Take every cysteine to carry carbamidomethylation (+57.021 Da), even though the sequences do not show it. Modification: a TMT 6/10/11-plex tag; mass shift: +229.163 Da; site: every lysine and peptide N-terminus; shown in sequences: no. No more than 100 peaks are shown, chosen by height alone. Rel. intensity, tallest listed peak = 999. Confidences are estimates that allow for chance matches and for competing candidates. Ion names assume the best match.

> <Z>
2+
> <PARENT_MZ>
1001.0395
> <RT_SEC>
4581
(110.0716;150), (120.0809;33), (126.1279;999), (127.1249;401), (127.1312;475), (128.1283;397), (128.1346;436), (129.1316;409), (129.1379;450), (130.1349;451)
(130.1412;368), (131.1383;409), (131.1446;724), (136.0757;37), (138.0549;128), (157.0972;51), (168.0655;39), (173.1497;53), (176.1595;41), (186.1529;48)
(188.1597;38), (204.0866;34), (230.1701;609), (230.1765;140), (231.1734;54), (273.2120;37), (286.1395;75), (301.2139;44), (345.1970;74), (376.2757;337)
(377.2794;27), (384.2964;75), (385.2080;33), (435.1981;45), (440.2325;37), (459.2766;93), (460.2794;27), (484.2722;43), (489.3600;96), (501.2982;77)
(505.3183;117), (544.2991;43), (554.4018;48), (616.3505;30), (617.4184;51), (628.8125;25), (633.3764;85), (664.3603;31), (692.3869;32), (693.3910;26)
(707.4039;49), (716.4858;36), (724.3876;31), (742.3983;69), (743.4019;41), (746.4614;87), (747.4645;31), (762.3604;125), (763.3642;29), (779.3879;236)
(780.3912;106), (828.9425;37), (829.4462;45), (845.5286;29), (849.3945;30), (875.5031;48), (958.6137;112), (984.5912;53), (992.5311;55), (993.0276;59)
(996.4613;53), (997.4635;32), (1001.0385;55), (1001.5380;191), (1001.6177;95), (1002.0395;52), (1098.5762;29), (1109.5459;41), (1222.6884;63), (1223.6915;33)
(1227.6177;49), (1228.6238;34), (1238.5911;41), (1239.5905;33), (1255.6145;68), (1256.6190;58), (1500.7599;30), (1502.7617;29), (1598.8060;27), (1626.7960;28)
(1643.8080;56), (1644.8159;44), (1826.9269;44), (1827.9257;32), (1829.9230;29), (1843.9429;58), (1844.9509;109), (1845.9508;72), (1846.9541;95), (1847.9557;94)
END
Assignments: 376.2757 is y1, 505.3183 is y2, 633.3764 is y3, 746.4614 is y4, 875.5031 is y5, 1222.6884 is y8, 828.9425 is y11^2, 345.1970 is b1, 501.2982 is b2, 664.3603 is b3, 779.3879 is b4, 1255.6145 is b8, 616.3505 is y3-NH3, 484.2722 is b2-NH3, 762.3604 is b4-NH3, 849.3945 is b5-NH3, 996.4613 is b6-NH3, 1109.5459 is b7-NH3, 1238.5911 is b8-NH3, 1227.6177 is a8, 992.5311 is p-NH3^2, 1001.0385 is p^2, 435.1981 is int(RYD), 120.0809 is Imm-F, 136.0757 is Imm-Y, 230.1701 is whole tag, 126.1279 is reporter ion, 127.1249 is reporter ion, 127.1312 is reporter ion, 128.1283 is reporter ion, 128.1346 is reporter ion, 129.1316 is reporter ion, 129.1379 is reporter ion, 130.1349 is reporter ion, 130.1412 is reporter ion, 131.1383 is reporter ion, 131.1446 is reporter ion, 231.1734 is whole tag+i, 377.2794 is y1+i, 747.4645 is y4+i, 763.3642 is b4-NH3+i, 780.3912 is b4+i, 829.4462 is y11^2+i, 993.0276 is p-NH3^2+i, 997.4635 is b6-NH3+i, 1223.6915 is y8+i, 1228.6238 is a8+i, 1239.5905 is b8-NH3+i, 1256.6190 is b8+i
Best match: DRYDSFIELQEK - 99%
Calculated monoisotopic mass: 2000.0621 Da; Mass error: +1.2 ppm; Explained intensity: 74%; Bonds covered: 9 of 11; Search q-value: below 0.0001; Protein match: Phenylalanine--tRNA ligase beta subunit (FARSB, Q9NSD9); Position in protein: 134-145; Observed mass: 2000.064 Da

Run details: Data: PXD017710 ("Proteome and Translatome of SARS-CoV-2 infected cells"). organism=Homo sapiens. Recorded for this sample: run type: fraction series; material: cells; fraction: 3. Peptides were generated by digestion with trypsin. The fragmentation method was HCD, and the measurements were made on Q Exactive HF.